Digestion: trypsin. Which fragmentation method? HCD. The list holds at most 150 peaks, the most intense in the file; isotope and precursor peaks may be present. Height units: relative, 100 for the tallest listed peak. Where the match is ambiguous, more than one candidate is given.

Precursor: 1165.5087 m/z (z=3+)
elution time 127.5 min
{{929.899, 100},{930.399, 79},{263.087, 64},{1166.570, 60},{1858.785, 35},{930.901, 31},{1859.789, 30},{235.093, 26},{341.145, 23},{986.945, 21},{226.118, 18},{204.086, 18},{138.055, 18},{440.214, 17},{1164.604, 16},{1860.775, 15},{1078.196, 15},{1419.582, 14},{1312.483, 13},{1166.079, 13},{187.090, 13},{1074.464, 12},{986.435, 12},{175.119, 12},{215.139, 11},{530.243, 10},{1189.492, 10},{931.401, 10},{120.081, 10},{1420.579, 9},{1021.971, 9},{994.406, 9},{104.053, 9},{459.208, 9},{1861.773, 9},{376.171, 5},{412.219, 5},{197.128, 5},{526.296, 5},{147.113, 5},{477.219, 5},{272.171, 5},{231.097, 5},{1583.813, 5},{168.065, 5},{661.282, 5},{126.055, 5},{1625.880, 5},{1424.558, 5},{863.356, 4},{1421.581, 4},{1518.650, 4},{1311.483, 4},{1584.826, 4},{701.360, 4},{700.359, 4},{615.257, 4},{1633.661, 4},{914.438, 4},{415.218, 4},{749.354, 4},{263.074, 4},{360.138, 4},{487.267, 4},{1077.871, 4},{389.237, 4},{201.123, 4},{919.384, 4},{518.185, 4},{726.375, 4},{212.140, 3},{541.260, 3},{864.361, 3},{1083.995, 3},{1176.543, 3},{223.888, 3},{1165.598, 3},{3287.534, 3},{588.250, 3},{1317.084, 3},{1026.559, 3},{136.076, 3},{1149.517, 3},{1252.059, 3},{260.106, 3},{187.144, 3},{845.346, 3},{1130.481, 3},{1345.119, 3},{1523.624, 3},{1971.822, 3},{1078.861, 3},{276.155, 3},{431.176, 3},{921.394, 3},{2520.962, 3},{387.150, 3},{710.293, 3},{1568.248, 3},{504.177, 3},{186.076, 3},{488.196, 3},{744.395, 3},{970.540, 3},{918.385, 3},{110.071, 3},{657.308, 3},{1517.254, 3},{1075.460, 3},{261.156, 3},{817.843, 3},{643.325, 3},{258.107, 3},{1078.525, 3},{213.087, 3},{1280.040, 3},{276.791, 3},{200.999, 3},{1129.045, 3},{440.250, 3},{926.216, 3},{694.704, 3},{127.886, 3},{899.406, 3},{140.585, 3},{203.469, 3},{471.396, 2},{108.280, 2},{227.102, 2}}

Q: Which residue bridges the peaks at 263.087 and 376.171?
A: A gap of 113.084 fits leucine or isoleucine (L/I), residue mass 113.084.

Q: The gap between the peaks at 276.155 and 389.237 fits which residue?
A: The gap equals 113.082 and corresponds to leucine or isoleucine (L/I), which has a residue mass of 113.084.

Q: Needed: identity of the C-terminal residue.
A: Lysine (K)

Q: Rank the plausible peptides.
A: MMITEEQMDSDIVIPQDVTEDC(cam)GMAEHLEK
ID confidence: firm

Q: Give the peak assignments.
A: 929.899 y16(2+), 930.399 y16(2+)+i, 263.087 b2, 1858.785 y16, 930.901 y16(2+)+2i, 1859.789 y16+i, 235.093 a2, 341.145 internal-PQD, 226.118 internal-PQ, 440.214 internal-PQDV, 1419.582 y12, 1074.464 y9, 986.435 y17(2+), 215.139 internal-IT, 1189.492 y10, 931.401 y16(2+)+3i, 1420.579 y12+i, 994.406 b8, 104.053 M immonium, 459.208 b4-H2O, 376.171 b3, 197.128 internal-IT-H2O, 526.296 y4, 147.113 y1, 477.219 b4, 231.097 internal-TE, 1424.558 b12, 863.356 b7, 1421.581 y12+2i, 1518.650 y13, 1311.483 b11, 1633.661 y14, 914.438 y8, 415.218 internal-SDIV, 360.138 internal-TEE, 389.237 y3, 201.123 internal-VT, 518.185 internal-EEQM, 726.375 y6, 541.260 internal-PQDVT, 864.361 b7+i, 1083.995 y19-NH3(2+), 588.250 b5-H2O, 260.106 internal-QM, 187.144 internal-IT-CO, 845.346 b7-H2O, 1523.624 b13, 276.155 y2, 431.176 internal-DSDI, 921.394 y16-NH3(2+), 387.150 internal-EEQ, 710.293 y12(2+), 504.177 internal-EQMD, 488.196 internal-TEEQ, 110.071 H immonium, 1075.460 y9+i, 258.107 internal-EQ, 213.087 internal-TE-H2O

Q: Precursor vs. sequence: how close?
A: Compared with the calculated m/z (1165.5095), the error amounts to -0.7 ppm.

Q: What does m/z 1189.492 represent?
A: The peak at m/z 1189.492 belongs to y10, i.e. the last 10 residues (DCGMAEHLEK), charge 1+.